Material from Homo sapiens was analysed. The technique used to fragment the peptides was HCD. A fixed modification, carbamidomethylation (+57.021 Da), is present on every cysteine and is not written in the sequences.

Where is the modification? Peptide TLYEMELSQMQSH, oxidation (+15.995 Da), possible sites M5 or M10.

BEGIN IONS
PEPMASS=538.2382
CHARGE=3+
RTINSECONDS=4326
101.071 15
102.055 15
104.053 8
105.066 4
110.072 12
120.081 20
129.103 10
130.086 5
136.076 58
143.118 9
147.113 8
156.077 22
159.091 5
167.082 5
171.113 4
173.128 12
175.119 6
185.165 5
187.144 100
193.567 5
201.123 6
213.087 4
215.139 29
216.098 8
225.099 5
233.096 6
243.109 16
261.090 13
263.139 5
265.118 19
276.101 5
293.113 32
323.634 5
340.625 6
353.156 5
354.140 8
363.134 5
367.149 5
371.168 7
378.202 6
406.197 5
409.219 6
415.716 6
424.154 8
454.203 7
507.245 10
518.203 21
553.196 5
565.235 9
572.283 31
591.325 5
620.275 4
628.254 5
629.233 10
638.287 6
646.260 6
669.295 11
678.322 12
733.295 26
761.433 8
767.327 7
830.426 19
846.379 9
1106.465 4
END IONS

What is seen for y4 at 518.203, y6 at 733.295 and y7 at 846.379 fits M10 and does not fit M5. The modification is on M10: TLYEMELSQM[Oxidation]QSH.

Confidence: 0.99
Fragment ions: 101.07: imm Q, 102.06: imm E, 104.05: imm M, 110.07: imm H, 136.08: imm Y, 156.08: y1, 173.13: internal-LS-CO, 187.14: a2, 201.12: internal-LS, 215.14: b2, 216.10: internal-SQ, 225.10: y2-H2O, 233.10: internal-EM-CO, 243.11: y2, 261.09: internal-EM, 265.12: internal-YE-CO, 276.10: internal-QM[Oxidation], 293.11: internal-YE, 323.63: y5++, 353.16: y3-H2O, 354.14: y3-NH3, 363.13: internal-SQM[Oxidation], 367.15: y6++, 371.17: y3, 378.20: b3, 406.20: internal-LYE, 424.15: internal-YEM, 454.20: y4-CH4SO, 507.25: b4, 518.20: y4, 553.20: internal-YEME, 620.28: b5-H2O, 628.25: y5-H2O, 629.23: y5-NH3, 638.29: b5, 646.26: y5, 669.30: y6-CH4SO, 733.30: y6, 767.33: b6, 846.38: y7, 1106.47: y9